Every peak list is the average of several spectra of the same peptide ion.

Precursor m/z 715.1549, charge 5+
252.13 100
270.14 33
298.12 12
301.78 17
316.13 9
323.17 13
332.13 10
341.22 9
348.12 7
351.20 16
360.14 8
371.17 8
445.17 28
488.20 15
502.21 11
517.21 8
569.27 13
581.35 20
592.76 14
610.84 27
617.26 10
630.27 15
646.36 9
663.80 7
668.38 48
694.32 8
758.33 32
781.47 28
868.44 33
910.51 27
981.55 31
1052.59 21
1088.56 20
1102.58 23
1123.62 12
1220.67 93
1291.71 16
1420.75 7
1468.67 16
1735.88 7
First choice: AAPMMQQPAQSNAAAPATVPSMEAPAAAEISGHIVR (90%)
Modifications: none
Molecular formula: C151H247N45O49S3
Explained intensity: 83%
Bonds covered: 16 of 35
Organism: Escherichia coli
Annotation: [(581.35, "y5+"), (668.38, "y6+"), (781.47, "y7+"), (910.51, "y8+"), (981.55, "y9+"), (1052.59, "y10+"), (1123.62, "y11+"), (1220.67, "y12+"), (610.84, "y12++"), (1291.71, "y13+"), (646.36, "y13++"), (1420.75, "y14+"), (1735.88, "y17+"), (868.44, "y17++"), (371.17, "b4+"), (502.21, "b5+"), (630.27, "b6+"), (758.33, "b7+"), (1468.67, "b15+"), (252.13, "internal-PAT-H2O"), (270.14, "internal-PAT"), (298.12, "internal-PSM-H2O"), (316.13, "internal-PSM"), (332.13, "internal-MEA"), (348.12, "internal-SME"), (360.14, "internal-PMM"), (445.17, "internal-PSME"), (488.20, "internal-PMMQ"), (569.27, "internal-PAQSNA")]

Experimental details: Derived from Escherichia coli. The fragments were produced by HCD.